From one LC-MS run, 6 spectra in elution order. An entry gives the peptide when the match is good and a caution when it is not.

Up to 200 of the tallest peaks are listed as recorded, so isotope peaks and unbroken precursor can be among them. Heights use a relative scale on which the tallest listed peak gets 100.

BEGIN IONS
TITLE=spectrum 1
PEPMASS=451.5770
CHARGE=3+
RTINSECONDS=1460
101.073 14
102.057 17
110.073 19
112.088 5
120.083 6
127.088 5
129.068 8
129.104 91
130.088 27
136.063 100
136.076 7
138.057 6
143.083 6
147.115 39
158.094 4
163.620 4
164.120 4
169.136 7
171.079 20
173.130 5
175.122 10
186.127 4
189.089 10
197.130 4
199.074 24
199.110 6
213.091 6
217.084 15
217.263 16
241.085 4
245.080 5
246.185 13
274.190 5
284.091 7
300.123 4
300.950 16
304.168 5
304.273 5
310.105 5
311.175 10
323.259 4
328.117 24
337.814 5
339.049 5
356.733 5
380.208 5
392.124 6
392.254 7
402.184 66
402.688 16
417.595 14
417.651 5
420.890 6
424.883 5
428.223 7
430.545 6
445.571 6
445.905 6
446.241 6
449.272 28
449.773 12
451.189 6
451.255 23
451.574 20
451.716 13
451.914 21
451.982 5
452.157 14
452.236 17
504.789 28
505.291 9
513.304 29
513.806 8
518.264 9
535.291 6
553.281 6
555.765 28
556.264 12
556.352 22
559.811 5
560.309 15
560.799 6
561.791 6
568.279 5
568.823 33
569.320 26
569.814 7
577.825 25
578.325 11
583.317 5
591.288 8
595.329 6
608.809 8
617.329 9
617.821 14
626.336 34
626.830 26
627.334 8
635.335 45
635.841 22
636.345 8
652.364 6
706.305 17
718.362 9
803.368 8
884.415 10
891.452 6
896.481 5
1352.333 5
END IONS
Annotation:
- y1, 147.115
- y2, 246.185
- y5, 556.352
- y6²⁺, 356.733
- y7²⁺, 392.254
- y8²⁺, 449.272
- y9²⁺, 513.304
- y10²⁺, 568.823
- y11²⁺, 626.336
- b2, 217.084
- b3, 328.117
- y1-H2O, 129.104
- y1-NH3, 130.088
- y9-NH3²⁺, 504.789
- y10-H2O²⁺, 559.811
- y10-NH3²⁺, 560.309
- y11-H2O²⁺, 617.329
- y11-NH3²⁺, 617.821
- b2-H2O, 199.074
- b3-H2O, 310.105
- a2, 189.089
- a3, 300.123
- prec-H2O³⁺, 445.571
- prec-NH3³⁺, 445.905
- prec³⁺, 451.574
- PVN internal, 311.175
- Imm-Q, 101.073
- Imm-R-NH3, 112.088
- prec-NH3³⁺ iso1, 446.241
- y8²⁺ iso1, 449.773
- y9-NH3²⁺ iso1, 505.291
- y9²⁺ iso1, 513.806
- y10²⁺ iso1, 569.320
Shortlist:
#1 TDE[-18.0106]QNARPVNVK [uncertain]
#2 TD[-18.0106]EQNARPVNVK [outside chance]
#3 T[-18.0106]DEQNARPVNVK [outside chance]
The site of the modification is ambiguous.
Protein: DUF4044 domain-containing protein (KII88_03825, A0AB35FYA8); Protein's organism: Leuconostoc gelidum

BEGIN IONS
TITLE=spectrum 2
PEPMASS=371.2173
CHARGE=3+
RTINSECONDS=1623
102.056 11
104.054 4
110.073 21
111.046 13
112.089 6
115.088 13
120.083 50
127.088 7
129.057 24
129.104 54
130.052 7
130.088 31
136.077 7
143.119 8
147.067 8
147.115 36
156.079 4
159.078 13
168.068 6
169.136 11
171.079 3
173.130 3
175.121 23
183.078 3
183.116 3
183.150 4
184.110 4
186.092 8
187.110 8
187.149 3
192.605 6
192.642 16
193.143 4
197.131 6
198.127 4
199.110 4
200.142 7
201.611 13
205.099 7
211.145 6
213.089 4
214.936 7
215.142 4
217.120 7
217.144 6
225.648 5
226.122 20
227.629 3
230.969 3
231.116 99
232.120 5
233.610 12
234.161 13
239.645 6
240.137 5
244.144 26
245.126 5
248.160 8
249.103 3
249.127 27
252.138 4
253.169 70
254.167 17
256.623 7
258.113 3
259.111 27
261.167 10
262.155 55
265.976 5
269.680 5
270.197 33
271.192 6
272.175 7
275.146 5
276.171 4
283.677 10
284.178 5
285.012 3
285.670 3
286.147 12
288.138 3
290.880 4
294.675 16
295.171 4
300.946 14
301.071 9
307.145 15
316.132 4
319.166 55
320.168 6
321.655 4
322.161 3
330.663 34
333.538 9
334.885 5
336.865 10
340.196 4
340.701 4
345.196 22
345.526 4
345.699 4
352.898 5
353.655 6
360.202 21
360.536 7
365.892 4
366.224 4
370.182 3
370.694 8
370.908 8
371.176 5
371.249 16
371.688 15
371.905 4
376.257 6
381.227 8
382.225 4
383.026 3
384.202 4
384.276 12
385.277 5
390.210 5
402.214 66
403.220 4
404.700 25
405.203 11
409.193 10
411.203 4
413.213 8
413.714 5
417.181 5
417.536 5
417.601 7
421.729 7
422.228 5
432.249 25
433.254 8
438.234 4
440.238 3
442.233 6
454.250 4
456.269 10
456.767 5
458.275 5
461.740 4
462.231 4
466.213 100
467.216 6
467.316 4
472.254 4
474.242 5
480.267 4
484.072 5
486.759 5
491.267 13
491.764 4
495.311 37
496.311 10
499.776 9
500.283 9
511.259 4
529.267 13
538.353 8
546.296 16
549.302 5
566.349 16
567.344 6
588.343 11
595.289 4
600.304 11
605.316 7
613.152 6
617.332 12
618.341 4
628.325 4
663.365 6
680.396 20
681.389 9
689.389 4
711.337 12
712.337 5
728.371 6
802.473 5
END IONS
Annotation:
- y1, 147.115
- y3, 319.166
- y4, 432.249
- y5, 546.296
- y6, 617.332
- y8²⁺, 421.729
- y9²⁺, 499.776
- b2, 270.197
- b4, 495.311
- b4²⁺, 248.160
- b5, 566.349
- b5²⁺, 283.677
- b6, 680.396
- b6²⁺, 340.701
- y1-H2O, 129.104
- y1-NH3, 130.088
- y5-NH3, 529.267
- y6-NH3, 600.304
- y7-NH3, 728.371
- y8-NH3²⁺, 413.213
- y9-NH3²⁺, 491.267
- b2-NH3, 253.169
- b2-NH3²⁺, 127.088
- b3-H2O²⁺, 175.121
- b4-NH3²⁺, 239.645
- b6-NH3, 663.365
- a4, 467.316
- a5, 538.353
- RPQ internal, 382.225
- PQAN internal, 411.203
- Imm-R-NH3, 112.089
- b5²⁺ iso1, 284.178
- y3 iso1, 320.168
- y8-NH3²⁺ iso1, 413.714
- y8²⁺ iso1, 422.228
- y4 iso1, 433.254
- b4 iso1, 496.311
- y9²⁺ iso1, 500.283
- y6 iso1, 618.341
Shortlist:
#1 LRPQANLGDK [secure]
Bonds covered: 7 of 9; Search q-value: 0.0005; Protein: Bifunctional protein GlmU (glmU, A0AB35G1A0); Protein's organism: Leuconostoc gelidum

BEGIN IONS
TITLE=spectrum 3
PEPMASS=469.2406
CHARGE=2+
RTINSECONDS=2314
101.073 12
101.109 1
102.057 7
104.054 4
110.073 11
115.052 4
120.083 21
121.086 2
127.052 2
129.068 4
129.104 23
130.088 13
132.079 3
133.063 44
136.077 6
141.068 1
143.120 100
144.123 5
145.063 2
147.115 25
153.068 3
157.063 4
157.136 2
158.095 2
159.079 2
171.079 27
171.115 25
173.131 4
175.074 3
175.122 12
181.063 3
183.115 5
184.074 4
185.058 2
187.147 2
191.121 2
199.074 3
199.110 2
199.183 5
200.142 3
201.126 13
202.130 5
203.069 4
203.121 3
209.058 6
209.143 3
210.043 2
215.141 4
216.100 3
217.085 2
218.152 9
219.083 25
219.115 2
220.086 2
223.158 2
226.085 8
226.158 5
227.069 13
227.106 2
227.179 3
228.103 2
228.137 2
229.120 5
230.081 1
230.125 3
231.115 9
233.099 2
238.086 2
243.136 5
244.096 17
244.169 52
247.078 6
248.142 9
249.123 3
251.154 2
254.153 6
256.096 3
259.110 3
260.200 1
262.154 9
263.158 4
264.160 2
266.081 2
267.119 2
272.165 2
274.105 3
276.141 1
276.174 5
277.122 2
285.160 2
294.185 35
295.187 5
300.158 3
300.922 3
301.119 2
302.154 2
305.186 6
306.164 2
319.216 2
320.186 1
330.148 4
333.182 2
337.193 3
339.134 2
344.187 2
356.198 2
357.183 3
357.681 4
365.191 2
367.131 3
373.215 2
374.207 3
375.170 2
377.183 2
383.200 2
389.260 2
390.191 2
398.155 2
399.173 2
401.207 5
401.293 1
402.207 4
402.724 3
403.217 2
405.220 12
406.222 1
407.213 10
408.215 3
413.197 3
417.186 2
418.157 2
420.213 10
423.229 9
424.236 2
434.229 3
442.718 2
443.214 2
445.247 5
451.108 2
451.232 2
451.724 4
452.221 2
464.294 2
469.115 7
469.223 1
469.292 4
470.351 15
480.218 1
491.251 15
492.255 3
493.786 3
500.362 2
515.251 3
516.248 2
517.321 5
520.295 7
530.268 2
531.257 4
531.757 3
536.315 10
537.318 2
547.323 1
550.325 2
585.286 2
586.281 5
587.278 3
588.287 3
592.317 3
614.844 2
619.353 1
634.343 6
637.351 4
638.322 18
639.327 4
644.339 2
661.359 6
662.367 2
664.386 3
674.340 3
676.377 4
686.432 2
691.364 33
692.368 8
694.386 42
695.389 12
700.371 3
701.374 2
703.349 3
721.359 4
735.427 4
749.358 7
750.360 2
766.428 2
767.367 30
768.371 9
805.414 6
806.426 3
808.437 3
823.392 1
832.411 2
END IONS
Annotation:
- y1, 147.115
- y2, 294.185
- y3, 423.229
- y4, 536.315
- y6, 694.386
- b2, 244.096
- b3, 301.119
- b5, 515.251
- y1-H2O, 129.104
- y1-NH3, 130.088
- y2-H2O, 276.174
- y3-H2O, 405.220
- y5-H2O, 619.353
- y6-H2O, 676.377
- y7-NH3, 805.414
- y7-H2O²⁺, 402.724
- y7-NH3²⁺, 403.217
- b2-H2O, 226.085
- b2-NH3, 227.069
- a2, 216.100
- GTL-H2O internal, 254.153
- GTL internal, 272.165
- TLE internal, 344.187
- GTLE internal, 401.207
- Imm-Q, 101.073
- Imm-K, 101.109
- Imm-E, 102.057
- Imm-F, 120.083
- Imm-F iso1, 121.086
- y2 iso1, 295.187
- y3-H2O iso1, 406.222
- y3 iso1, 424.236
- y4 iso1, 537.318
- y6 iso1, 695.389
Shortlist:
#1 N[+0.9840]QGTLEFK [probable]
#2 NQ[+0.9840]GTLEFK [outside chance]
The site of the modification is ambiguous.
Bonds covered: 6 of 7

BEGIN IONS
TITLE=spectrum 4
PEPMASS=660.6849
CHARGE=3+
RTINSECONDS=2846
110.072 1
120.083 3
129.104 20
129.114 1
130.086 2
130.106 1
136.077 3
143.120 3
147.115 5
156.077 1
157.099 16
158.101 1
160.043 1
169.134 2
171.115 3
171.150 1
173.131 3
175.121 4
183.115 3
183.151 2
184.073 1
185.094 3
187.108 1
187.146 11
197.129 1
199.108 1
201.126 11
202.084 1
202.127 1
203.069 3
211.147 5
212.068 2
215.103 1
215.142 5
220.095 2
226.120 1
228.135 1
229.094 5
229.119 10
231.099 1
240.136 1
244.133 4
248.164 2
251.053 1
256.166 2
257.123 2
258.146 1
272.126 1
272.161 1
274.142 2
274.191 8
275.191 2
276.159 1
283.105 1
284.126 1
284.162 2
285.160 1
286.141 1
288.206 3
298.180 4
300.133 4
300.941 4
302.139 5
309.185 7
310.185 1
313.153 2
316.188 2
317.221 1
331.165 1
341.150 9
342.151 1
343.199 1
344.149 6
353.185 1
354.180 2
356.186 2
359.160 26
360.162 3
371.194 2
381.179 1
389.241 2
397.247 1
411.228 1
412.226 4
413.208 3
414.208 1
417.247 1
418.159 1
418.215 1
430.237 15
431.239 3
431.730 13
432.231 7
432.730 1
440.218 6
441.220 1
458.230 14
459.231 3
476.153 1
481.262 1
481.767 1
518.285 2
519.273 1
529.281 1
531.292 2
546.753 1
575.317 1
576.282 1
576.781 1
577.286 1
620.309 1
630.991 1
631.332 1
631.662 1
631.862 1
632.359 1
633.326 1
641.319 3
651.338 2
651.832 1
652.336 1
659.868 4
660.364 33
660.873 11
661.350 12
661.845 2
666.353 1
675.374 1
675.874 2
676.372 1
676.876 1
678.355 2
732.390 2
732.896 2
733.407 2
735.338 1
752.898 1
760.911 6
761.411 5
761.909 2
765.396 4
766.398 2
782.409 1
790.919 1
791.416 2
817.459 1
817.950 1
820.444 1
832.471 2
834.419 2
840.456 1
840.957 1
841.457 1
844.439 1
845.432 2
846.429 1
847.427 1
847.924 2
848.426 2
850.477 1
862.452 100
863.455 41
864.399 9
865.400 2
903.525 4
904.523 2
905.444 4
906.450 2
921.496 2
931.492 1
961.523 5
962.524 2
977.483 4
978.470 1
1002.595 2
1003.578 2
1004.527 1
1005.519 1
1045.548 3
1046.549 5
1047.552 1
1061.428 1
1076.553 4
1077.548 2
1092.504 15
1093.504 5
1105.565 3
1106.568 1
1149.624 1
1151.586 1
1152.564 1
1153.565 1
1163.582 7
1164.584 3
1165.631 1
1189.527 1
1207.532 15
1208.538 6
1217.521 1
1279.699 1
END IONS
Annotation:
- y1, 147.115
- y2, 248.164
- y6, 733.407
- y8, 903.525
- y9, 1002.595
- y11, 1279.699
- y12²⁺, 675.874
- y14²⁺, 790.919
- y15²⁺, 840.456
- b2, 229.094
- b3, 300.133
- y1-H2O, 129.104
- y1-NH3, 130.086
- y14-NH3²⁺, 782.409
- b2-NH3, 212.068
- b3-NH3, 283.105
- Imm-Y, 136.077
- y1-H2O iso1, 130.106
- y12²⁺ iso1, 676.372
- y12²⁺ iso2, 676.876
- y14²⁺ iso1, 791.416
- y15²⁺ iso1, 840.957
- y15²⁺ iso2, 841.457
- y8 iso1, 904.523
Shortlist:
#1 NNAVTEANYVAVEIKDTK at M+1 [probable]
Bonds covered: 10 of 17; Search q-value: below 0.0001; Protein: ATP-binding cassette domain-containing protein (KII88_01770, A0AB35FXN7); Protein's organism: Leuconostoc gelidum

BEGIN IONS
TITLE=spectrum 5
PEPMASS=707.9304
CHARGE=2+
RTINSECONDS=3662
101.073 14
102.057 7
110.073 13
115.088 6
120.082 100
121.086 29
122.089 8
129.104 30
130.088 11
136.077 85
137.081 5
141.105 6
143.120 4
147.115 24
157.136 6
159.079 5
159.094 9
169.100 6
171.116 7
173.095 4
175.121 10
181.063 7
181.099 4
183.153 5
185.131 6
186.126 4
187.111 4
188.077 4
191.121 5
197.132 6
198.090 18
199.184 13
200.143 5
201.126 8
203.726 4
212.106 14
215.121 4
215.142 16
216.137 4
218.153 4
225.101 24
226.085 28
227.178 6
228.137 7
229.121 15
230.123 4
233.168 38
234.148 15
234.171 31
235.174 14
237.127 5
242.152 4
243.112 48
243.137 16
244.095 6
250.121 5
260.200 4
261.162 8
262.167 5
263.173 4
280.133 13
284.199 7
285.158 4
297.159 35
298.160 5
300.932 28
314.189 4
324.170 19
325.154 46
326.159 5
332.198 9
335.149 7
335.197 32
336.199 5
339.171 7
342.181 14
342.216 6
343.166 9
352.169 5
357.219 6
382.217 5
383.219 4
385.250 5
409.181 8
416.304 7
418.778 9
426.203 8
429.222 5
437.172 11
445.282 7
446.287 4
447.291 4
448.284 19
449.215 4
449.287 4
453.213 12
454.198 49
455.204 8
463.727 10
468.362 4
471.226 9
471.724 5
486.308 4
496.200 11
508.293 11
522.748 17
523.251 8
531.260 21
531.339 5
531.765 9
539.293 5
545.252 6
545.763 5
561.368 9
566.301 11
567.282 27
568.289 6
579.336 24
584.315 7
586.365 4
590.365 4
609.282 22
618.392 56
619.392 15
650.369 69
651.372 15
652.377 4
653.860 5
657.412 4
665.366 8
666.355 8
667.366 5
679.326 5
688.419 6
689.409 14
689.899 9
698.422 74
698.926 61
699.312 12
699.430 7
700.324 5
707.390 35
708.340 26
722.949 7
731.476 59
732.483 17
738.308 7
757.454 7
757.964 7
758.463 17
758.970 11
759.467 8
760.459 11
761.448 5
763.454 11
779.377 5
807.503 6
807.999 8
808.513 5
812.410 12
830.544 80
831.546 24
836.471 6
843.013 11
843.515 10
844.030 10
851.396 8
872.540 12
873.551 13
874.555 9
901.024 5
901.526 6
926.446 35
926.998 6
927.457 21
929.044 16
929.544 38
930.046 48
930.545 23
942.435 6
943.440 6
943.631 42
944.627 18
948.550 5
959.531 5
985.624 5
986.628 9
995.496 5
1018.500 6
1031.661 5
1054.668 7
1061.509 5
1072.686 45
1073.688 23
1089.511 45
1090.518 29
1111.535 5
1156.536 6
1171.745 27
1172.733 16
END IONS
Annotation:
- y1, 147.115
- y2, 234.148
- y3, 335.197
- y4, 448.284
- y5, 561.368
- y6, 618.392
- y7, 731.476
- y8, 830.544
- y9, 943.631
- y11, 1171.745
- b2, 243.112
- b3, 342.181
- b4, 471.226
- b5, 584.315
- y1-H2O, 129.104
- y1-NH3, 130.088
- y2-H2O, 216.137
- y10-H2O, 1054.668
- b2-H2O, 225.101
- b2-NH3, 226.085
- b3-H2O, 324.170
- b3-NH3, 325.154
- b4-H2O, 453.213
- b4-NH3, 454.198
- b5-H2O, 566.301
- b5-NH3, 567.282
- b6-H2O, 665.366
- b6-NH3, 666.355
- a1, 101.073
- a3, 314.189
- prec-H2O²⁺, 698.422
- LGL internal, 284.199
- NVE internal, 343.166
- GLLT internal, 385.250
- Imm-E, 102.057
- b3-NH3 iso1, 326.159
- y3 iso1, 336.199
- y4 iso1, 449.287
- b4-NH3 iso1, 455.204
- b5-NH3 iso1, 568.289
- y6 iso1, 619.392
- prec-H2O²⁺ iso1, 698.926
- prec-H2O²⁺ iso2, 699.430
- y7 iso1, 732.483
- y8 iso1, 831.546
- y9 iso1, 944.627
Shortlist:
#1 QNVEIVLGLLTSK at M+1 [secure]
Bonds covered: 11 of 12; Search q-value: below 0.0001

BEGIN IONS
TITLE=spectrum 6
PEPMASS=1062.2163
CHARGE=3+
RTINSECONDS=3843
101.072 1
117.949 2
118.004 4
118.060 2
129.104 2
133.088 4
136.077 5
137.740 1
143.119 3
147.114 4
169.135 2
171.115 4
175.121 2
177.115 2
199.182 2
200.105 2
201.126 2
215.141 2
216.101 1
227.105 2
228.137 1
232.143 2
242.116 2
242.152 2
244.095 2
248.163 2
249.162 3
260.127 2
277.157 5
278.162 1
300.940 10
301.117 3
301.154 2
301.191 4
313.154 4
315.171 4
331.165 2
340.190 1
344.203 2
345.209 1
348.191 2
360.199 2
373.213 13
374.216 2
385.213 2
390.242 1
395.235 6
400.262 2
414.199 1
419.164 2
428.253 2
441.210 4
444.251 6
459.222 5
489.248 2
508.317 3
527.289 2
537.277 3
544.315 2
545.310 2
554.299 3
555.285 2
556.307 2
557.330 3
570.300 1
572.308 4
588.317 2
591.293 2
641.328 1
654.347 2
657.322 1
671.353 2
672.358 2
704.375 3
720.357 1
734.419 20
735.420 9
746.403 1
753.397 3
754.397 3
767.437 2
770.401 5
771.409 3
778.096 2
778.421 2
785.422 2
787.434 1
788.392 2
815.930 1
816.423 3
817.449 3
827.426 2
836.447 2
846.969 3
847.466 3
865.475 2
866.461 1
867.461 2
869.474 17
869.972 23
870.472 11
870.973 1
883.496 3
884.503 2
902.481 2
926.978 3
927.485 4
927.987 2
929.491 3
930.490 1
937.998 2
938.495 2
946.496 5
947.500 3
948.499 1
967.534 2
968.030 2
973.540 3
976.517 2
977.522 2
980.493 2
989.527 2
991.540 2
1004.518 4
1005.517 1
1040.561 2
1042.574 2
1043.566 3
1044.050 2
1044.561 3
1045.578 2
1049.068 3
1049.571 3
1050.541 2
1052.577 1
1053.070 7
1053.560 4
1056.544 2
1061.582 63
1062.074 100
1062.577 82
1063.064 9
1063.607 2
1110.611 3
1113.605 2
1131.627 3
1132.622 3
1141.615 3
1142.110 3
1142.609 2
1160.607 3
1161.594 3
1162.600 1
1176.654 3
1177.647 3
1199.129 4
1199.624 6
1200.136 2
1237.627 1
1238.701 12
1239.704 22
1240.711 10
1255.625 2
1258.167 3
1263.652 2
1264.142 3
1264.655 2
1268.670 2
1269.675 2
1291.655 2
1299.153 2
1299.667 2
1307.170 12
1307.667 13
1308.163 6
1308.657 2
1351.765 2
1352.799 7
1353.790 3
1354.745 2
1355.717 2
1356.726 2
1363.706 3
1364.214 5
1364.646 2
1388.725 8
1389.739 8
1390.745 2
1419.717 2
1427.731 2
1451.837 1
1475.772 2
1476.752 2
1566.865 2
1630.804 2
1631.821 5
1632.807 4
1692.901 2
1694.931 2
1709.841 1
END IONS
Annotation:
- y1, 147.114
- y3, 373.213
- y4, 444.251
- y5, 557.330
- y9, 973.540
- y10, 1110.611
- y16²⁺, 846.969
- y18²⁺, 967.534
- y19²⁺, 1049.068
- y21²⁺, 1141.615
- y22²⁺, 1199.129
- y23²⁺, 1263.652
- y24²⁺, 1307.170
- y25²⁺, 1363.706
- y26²⁺, 1427.731
- b3, 260.127
- b4, 331.165
- b5, 459.222
- b6, 572.308
- b8, 788.392
- b13, 1364.646
- y1-H2O, 129.104
- y14-NH3²⁺, 753.397
- y17-NH3²⁺, 902.481
- y19-NH3²⁺, 1040.561
- y21-H2O²⁺, 1132.622
- b3-H2O, 242.116
- b4-H2O, 313.154
- b5-H2O, 441.210
- b6-H2O, 554.299
- b6-NH3, 555.285
- b7-H2O, 641.328
- a6, 544.315
- prec-NH3³⁺, 1056.544
- N[+0.9840]GQ internal, 301.117
- TAQ internal, 301.154
- MVL internal, 344.203
- Imm-Q, 101.072
- Imm-Y, 136.077
- y3 iso1, 374.216
- y16²⁺ iso1, 847.466
- y18²⁺ iso1, 968.030
- y19²⁺ iso1, 1049.571
- y21²⁺ iso1, 1142.110
- y21²⁺ iso2, 1142.609
- y22²⁺ iso1, 1199.624
- y22²⁺ iso2, 1200.136
- y24²⁺ iso1, 1307.667
- y24²⁺ iso2, 1308.163
- y24²⁺ iso3, 1308.657
- y25²⁺ iso1, 1364.214
Shortlist:
#1 TGTAQISEN[+0.9840]GQYLQGLNNAIHSVMVLAPEK [secure]
Bonds covered: 17 of 29; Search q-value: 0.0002; Protein: PASTA domain-containing protein (KII88_03800, A0AB35FYF2); Protein's organism: Leuconostoc gelidum

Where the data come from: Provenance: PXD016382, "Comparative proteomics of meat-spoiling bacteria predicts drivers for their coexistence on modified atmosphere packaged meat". Proteolysis: trypsin. Spectra were recorded on Q Exactive HF-X using HCD fragmentation.